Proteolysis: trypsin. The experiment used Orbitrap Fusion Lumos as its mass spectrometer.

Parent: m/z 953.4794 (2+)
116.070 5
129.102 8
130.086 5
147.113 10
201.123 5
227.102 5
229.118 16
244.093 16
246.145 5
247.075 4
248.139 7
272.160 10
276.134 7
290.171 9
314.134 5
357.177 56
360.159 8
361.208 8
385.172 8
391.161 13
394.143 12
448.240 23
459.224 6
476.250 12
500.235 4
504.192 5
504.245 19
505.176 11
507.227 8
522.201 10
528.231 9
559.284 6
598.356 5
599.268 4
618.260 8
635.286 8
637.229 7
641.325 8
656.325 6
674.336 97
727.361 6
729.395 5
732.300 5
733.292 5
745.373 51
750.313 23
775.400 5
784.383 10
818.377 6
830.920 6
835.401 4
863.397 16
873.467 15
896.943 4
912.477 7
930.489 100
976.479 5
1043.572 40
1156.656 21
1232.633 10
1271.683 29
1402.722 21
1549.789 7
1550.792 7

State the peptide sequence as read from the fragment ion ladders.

The neutral mass of the precursor (m/z 953.4794, 2+) is 1904.944 Da.

Starting from water plus a proton (19.018), the y series reads from the C-terminus:
y1 147.113: +128.095 = K
y2 290.171: +143.058 = E(+14.02)
y3 361.208: +71.037 = A
y4 448.240: +87.032 = S
y6 674.336: +226.096 = tentatively E + P, order unknown
y7 745.373: +71.037 = A
y8 873.467: +128.094 = K
y9 930.489: +57.022 = G
y10 1043.572: +113.083 = L/I
y11 1156.656: +113.084 = L/I
y12 1271.683: +115.027 = D
y13 1402.722: +131.039 = M
y14 1549.789: +147.067 = F
From the last y ion up to MH+: 356.16 = a gap of unknown composition

In the b series, reading runs from the N-terminus and begins at a proton (1.007):
b2 229.118: +228.111 = tentatively D + L/I, or E + V, or M + P, order unknown
b3 357.177: +128.059 = Q
b4 504.245: +147.068 = F
b5 635.286: +131.041 = M
b6 750.313: +115.027 = D
b7 863.397: +113.084 = L/I
b8 976.479: +113.082 = L/I
b ion 1232.633: +256.154 = tentatively K + Q, order unknown

Partial sequence: {228.111}QFMDLLGKA{226.096}SAE(me)K. Each L may be isoleucine.

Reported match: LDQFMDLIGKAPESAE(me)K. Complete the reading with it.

LD accounts for the 228.111 gap (calc. 228.111).
PE accounts for the 226.096 gap (calc. 226.095).
Total: 1904.955 Da calculated, 1904.944 Da from the precursor.

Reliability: 90%
Fragment matches:
  129.10 y1-H2O
  130.09 y1-NH3
  147.11 y1
  201.12 a2
  227.10 int. PE
  229.12 b2
  244.09 int. DQ
  247.08 int. MD
  248.14 int. QF-CO
  272.16 y2-H2O
  276.13 int. QF
  290.17 y2
  314.13 int. PES
  357.18 b3
  360.16 int. MDL
  361.21 y3
  385.17 int. APES
  391.16 int. DQF
  394.14 int. FMD
  448.24 y4
  476.25 a4
  504.25 b4
  507.23 int. FMDL
  522.20 int. DQFM
  528.23 int. PESAE(me)
  618.26 b5-NH3
  635.29 b5
  656.33 y6-H2O
  674.34 y6
  727.36 y7-H2O
  732.30 b6-H2O
  733.29 b6-NH3
  745.37 y7
  750.31 b6
  775.40 y14 2+
  830.92 y15-NH3 2+
  835.40 a7
  863.40 b7
  873.47 y8
  896.94 y16 2+
  912.48 y9-H2O
  930.49 y9
  976.48 b8
  1043.57 y10
  1156.66 y11
  1232.63 b11
  1271.68 y12
  1402.72 y13
  1549.79 y14
  1550.79 y14 M+1